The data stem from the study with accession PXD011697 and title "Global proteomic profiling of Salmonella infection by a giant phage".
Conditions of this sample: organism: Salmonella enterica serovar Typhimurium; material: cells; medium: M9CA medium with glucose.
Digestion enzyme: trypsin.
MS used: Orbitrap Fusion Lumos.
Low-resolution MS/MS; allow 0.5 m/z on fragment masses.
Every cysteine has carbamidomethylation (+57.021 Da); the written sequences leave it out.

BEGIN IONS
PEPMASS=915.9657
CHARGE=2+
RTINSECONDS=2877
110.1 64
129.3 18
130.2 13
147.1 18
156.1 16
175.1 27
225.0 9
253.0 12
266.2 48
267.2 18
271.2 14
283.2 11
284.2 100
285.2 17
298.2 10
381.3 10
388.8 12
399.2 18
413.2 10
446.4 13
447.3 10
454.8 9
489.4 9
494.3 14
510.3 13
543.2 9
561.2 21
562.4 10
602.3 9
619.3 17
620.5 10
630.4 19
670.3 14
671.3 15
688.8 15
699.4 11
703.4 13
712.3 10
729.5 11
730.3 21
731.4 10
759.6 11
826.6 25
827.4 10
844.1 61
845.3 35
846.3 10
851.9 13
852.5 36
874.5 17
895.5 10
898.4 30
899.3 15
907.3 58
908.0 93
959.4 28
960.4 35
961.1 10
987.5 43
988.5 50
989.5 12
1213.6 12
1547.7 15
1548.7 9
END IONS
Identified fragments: 284.2: y2 | 110.1: immonium H | 907.3: precursor-H2O 2+ | 266.2: y2-H2O | 987.5: b9 | 730.3: b6 or y6-NH3 | 147.1: y1 | 399.2: y3 | 619.3: y5 | 874.5: b8 | 1547.7: b14 | 494.3: b9 2+ | 1548.7: b14 isotope | 602.3: y5-NH3 | 489.4: b4
Shortlist:
  RFGQQLGSLPQGYDHK, near certain, 99%
Modified residues: none; Molecular formula: C81H123N25O24; Calculated monoisotopic mass: 1829.9173 Da; Error: -0.2 ppm; Intensity explained: 34%; Backbone bonds with an ion: 7 of 15; Order not fixed by the main ion series: R1-Q4, Q5-S8, P10-Q11, G12-Y13